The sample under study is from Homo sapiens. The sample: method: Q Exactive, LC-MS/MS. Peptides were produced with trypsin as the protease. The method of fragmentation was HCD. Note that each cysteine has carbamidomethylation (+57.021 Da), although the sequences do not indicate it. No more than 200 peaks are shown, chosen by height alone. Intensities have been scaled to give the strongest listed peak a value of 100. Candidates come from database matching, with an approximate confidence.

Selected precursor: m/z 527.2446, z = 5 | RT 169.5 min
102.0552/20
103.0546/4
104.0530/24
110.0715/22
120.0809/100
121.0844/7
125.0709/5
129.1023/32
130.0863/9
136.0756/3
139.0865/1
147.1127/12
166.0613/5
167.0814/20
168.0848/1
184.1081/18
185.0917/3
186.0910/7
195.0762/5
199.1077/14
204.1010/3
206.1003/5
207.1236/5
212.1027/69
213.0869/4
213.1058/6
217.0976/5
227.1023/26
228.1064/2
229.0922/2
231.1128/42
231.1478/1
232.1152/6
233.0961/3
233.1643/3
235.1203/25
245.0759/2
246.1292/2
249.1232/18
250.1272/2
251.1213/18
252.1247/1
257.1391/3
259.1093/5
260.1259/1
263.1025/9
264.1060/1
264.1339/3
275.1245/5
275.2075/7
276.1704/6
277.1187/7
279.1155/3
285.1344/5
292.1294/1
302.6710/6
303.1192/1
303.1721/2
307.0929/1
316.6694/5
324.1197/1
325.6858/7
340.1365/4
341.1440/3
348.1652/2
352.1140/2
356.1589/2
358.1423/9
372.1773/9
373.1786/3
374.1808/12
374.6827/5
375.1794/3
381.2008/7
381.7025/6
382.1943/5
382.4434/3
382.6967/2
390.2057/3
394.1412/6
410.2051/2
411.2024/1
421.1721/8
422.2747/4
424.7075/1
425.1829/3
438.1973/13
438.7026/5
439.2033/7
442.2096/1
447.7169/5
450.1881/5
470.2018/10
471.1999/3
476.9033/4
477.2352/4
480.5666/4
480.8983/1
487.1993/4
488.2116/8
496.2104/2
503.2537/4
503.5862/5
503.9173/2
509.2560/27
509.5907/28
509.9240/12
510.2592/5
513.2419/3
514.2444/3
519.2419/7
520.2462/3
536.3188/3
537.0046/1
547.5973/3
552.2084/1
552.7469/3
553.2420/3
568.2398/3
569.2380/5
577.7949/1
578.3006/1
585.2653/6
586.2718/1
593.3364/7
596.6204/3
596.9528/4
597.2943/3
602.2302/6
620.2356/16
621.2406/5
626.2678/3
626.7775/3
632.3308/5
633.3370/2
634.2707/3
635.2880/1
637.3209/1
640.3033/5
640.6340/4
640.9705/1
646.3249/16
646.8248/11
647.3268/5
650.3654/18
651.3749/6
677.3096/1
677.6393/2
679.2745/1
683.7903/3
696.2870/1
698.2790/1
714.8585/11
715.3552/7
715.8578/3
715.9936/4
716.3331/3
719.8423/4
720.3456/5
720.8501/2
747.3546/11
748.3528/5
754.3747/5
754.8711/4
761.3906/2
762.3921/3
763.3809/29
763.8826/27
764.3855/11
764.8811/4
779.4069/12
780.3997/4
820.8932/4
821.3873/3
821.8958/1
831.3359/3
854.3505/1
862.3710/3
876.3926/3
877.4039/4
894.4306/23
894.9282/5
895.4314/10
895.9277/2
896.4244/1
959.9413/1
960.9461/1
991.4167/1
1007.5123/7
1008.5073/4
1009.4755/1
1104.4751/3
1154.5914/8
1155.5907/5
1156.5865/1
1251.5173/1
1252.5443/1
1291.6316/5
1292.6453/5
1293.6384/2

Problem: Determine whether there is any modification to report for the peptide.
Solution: Nope.

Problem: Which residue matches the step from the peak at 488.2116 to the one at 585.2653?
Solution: It works out to 97.0537, which fits proline (P) (residue mass 97.0528).

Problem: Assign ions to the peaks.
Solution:
- y1 +K, 147.11
- y2 +K, 275.21
- y3 +F, 422.27
- y4 +N, 536.32
- y5 +G, 593.34
- y6 +G, 650.37
- y6^2, 325.69
- y7 +E, 779.41
- y7^2, 390.21
- y8 +D, 894.43
- y8^2, 447.72
- y9 +L, 1007.51
- y10 +F, 1154.59
- y10^2, 577.79
- y11 +H, 1291.63
- y11^2, 646.32
- y12^2 +H, 714.86
- y12^3, 476.90
- y13^2 +P, 763.38
- y13^3, 509.26
- y14^2 +D, 820.89
- y14^3, 547.60
- y15^3 +F, 596.62
- y16^2 +M, 959.94
- y16^3, 640.30
- b2 +EF, 277.12
- b4 +PN, 488.21
- b5 +P, 585.27
- y1-H2O, 129.10
- y1-NH3, 130.09
- y7-H2O, 761.39
- y7-H2O^2, 381.20
- y8-NH3, 877.40
- y11-H2O^2, 637.32
- y13-H2O^2, 754.37
- b2-H2O, 259.11
- b3-H2O, 356.16
- b4-H2O, 470.20
- b5-NH3, 568.24
- b6-H2O, 696.29
- a1, 102.06
- a2, 249.12
- internal PN-CO, 184.11
- internal DP-CO, 185.09
- internal PE-CO, 199.11
- internal PH-CO, 207.12
- internal PN, 212.10
- internal DP, 213.09
- internal PE, 227.10
- internal GGN, 229.09
- internal PH, 235.12
- internal DE, 245.08
- internal MF-CO, 251.12
- internal HF-CO, 257.14
- internal FD, 263.10
- internal HH, 275.12
- internal FK, 276.17
- internal MF, 279.12
- internal HF, 285.13
- internal NPE, 341.14
- internal PEM, 358.14
- internal PHH, 372.18
- internal MFD, 394.14
- internal PNPE, 438.20
- internal HFLD, 513.24
- internal PHHF, 519.24
- internal PNPEM, 569.24
- internal PEMFD, 620.24
- internal PHHFL, 632.33
- internal PHHFLD, 747.35
- Imm-M, 104.05
- Imm-H, 110.07
- Imm-F, 120.08
- Imm-F 13C, 121.08
- internal PN 13C, 213.11
- internal PE 13C, 228.11
- a2 13C, 250.13
- internal MF-CO 13C, 252.12
- internal FD 13C, 264.11
- internal PHH 13C, 373.18
- y7-H2O^2 13C, 381.70
- internal PNPE 13C, 439.20
- y12^3 13C, 477.24
- y13^3 13C, 509.59
- y13^3 13C2, 509.92
- y13^3 13C3, 510.26
- internal PHHF 13C, 520.25
- y10^2 13C, 578.30
- b5 13C, 586.27
- y15^3 13C, 596.95
- internal PEMFD 13C, 621.24
- internal PHHFL 13C, 633.34
- y16^3 13C, 640.63
- y16^3 13C2, 640.97
- y11^2 13C, 646.82
- y11^2 13C2, 647.33
- y6 13C, 651.37
- y12^2 13C, 715.36
- y12^2 13C2, 715.86
- internal PHHFLD 13C, 748.35
- y13-H2O^2 13C, 754.87
- y13^2 13C, 763.88
- y13^2 13C2, 764.39
- y13^2 13C3, 764.88
- y8 13C, 895.43
- y9 13C, 1008.51
- y10 13C, 1155.59
- y10 13C2, 1156.59
- y11 13C, 1292.65
- y11 13C2, 1293.64

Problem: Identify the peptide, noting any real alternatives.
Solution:
#1 EFPNPEMFDPHHFLDEGGNFKK, 99%

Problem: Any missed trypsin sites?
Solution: Yes; the enzyme missed 1, after K21.

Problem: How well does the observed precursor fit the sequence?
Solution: Error +0.5 ppm vs. calculated m/z 527.2443.

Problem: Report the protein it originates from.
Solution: Cytochrome P450 2C9 (CYP2C9, P11712), residues 400 to 421.